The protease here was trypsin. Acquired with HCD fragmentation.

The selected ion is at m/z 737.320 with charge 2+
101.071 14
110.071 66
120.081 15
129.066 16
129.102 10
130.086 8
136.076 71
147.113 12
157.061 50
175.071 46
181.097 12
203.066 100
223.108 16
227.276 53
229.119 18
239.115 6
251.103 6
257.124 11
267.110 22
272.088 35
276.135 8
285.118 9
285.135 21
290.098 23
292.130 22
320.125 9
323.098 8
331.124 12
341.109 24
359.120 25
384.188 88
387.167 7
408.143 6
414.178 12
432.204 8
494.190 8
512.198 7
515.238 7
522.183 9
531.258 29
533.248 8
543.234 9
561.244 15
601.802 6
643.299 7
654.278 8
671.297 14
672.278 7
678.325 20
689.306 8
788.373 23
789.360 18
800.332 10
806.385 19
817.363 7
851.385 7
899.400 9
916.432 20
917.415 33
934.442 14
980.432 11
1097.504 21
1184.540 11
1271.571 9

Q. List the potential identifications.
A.
* SDSSYQQFFHEV (confidence 0.99)

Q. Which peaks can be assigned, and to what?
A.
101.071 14 Imm-Q
110.071 66 Imm-H
120.081 15 Imm-F
129.066 16 ?
129.102 10 ?
130.086 8 ?
136.076 71 Imm-Y
147.113 12 ?
157.061 50 ?
175.071 46 a2
181.097 12 ?
203.066 100 b2
223.108 16 int. SY-CO
227.276 53 ?
229.119 18 y2-H2O
239.115 6 int. HE-CO
251.103 6 int. SY
257.124 11 int. QQ
267.110 22 int. HE
272.088 35 b3-H2O
276.135 8 int. QF
285.118 9 ?
285.135 21 int. FH
290.098 23 b3
292.130 22 int. YQ
320.125 9 ?
323.098 8 ?
331.124 12 ?
341.109 24 ?
359.120 25 b4-H2O
384.188 88 y3
387.167 7 ?
408.143 6 ?
414.178 12 int. FHE
432.204 8 int. FFH
494.190 8 ?
512.198 7 ?
515.238 7 ?
522.183 9 b5-H2O
531.258 29 y4
533.248 8 ?
543.234 9 ?
561.244 15 int. FFHE
601.802 6 ?
643.299 7 ?
654.278 8 ?
671.297 14 ?
672.278 7 ?
678.325 20 y5
689.306 8 ?
788.373 23 y6-H2O
789.360 18 y6-NH3
800.332 10 ?
806.385 19 y6
817.363 7 ?
851.385 7 ?
899.400 9 ?
916.432 20 y7-H2O
917.415 33 y7-NH3
934.442 14 y7
980.432 11 ?
1097.504 21 y8
1184.540 11 y9
1271.571 9 y10

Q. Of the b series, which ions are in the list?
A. b2 and b3.

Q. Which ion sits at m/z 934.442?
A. m/z 934.442 is assigned as y7, that is, the last 7 residues (QQFFHEV), charge 1+.

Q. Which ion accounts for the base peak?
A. The peak at m/z 203.066 is b2: the first 2 residues (SD), charge 1+.

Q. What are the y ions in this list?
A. y3, y4, y5, y6, y7, y8, y9 and y10.